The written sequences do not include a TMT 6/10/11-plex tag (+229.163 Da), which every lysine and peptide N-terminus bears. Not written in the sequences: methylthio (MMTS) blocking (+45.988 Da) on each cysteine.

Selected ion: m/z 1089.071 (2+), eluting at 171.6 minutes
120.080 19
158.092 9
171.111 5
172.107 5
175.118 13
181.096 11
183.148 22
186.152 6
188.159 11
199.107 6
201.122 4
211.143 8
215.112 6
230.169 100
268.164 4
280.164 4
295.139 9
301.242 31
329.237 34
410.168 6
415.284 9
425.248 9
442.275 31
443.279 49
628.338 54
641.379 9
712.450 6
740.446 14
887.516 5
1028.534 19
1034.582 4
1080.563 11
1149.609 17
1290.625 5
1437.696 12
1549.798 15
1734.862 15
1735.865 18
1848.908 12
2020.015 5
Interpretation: VNPTVFFDITADGEPLGR - 0.99
Modifications: only the fixed ones; Elemental formula: C96[13C]4H154N23[15N]O30; Theoretical neutral mass: 2176.1367 Da; Bonds covered: 10 of 17; Observed mass: 2176.127 Da; Order taken from the database: P3-T4, I9-D12, G13-E14, P15-G17
Labelled peaks:
| m/z | ion |
|---|---|
| 175.118 | y1 +R |
| 442.275 | y4 +PLG |
| 628.338 | y6 +GE |
| 1028.534 | y10 |
| 1290.625 | y12 +FD |
| 1437.696 | y13 +F |
| 1734.862 | y16 +PTV |
| 1848.908 | y17 +N |
| 329.237 | b1 +V |
| 443.279 | b2 +N |
| 641.379 | b4 +PT |
| 740.446 | b5 +V |
| 887.516 | b6 +F |
| 1034.582 | b7 +F |
| 1149.609 | b8 +D |
| 1549.798 | b12 |
| 1735.865 | b14 +GE |
| 158.092 | y1-NH3 |
| 215.112 | y2-NH3 |
| 425.248 | y4-NH3 |
| 301.242 | a1 |
| 415.284 | a2 |
| 712.450 | a5 |
| 1080.563 | precursor-NH3^2 |
| 171.111 | internal LG |
| 181.096 | internal PT-H2O |
| 183.148 | internal PL-CO |
| 199.107 | internal PT |
| 201.122 | internal TV |
| 211.143 | internal PL |
| 268.164 | internal PLG |
| 410.168 | internal FFD |
| 120.080 | F immonium |
| 230.169 | cleaved tag |

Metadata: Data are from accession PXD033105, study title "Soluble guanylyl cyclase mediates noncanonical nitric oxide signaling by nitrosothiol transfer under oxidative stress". The study's record names Mus musculus and Rattus norvegicus. Peptides were produced with trypsin as the protease. What were the spectra measured on? Q Exactive HF.